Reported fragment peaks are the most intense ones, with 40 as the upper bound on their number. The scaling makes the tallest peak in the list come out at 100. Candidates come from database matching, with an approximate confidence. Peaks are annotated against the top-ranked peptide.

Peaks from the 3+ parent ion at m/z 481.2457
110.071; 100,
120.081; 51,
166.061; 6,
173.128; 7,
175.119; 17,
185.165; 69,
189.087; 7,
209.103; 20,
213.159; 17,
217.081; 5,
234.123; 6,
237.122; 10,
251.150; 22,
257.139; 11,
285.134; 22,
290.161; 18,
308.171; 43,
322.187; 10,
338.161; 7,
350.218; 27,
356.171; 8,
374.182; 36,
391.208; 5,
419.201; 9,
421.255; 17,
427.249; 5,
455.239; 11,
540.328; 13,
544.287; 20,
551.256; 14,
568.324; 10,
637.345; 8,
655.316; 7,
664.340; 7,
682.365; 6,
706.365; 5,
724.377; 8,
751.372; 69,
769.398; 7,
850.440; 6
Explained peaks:
y2 +FA: 237.122
y3 +H: 374.182
y5 +GI: 544.287
b2 +VL: 213.159
b3 +H: 350.218
b4 +A: 421.255
b5 +F: 568.324
b6 +N: 682.365
b7 +S: 769.398
y3-H2O: 356.171
y6-H2O: 655.316
a2: 185.165
a5: 540.328
internal-SE-CO: 189.087
internal-HA: 209.103
internal-SE: 217.081
internal-LH: 251.150
internal-HF-CO: 257.139
internal-HF: 285.134
internal-GIH: 308.171
internal-LHA: 322.187
internal-GIHF: 455.239
imm(H): 110.071
imm(F): 120.081
Sequence: VLHAFNSEGIHFA (99%)
Modified residues: none
Elemental formula: C67H96N18O18
Matched intensity: 74%
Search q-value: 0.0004
Protein's organism: Spodoptera frugiperda
Observed mass: 1440.715 Da
Order not shown by the fragments: V1-L2, G9-I10, F12-A13

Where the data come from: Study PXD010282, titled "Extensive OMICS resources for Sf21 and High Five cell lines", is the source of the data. The study covers Spodoptera frugiperda and Trichoplusia ni. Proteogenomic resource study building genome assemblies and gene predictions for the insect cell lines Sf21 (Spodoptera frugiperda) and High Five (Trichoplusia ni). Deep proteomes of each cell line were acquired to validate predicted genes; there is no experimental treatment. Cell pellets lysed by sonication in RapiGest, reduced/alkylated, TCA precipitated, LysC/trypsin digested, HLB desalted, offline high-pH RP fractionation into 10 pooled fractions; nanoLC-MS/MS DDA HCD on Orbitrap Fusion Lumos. Sample details: strain: Sf21; material: cells; extract: tryptic peptides, high pH reversed-phase prefractionated; method: MaxQuant Andromeda peak list, HCD FTMS. Enzymatic digestion was performed using trypsin. Peaks come from MaxQuant's processed lists, in which most multiply charged fragments are given as 1+.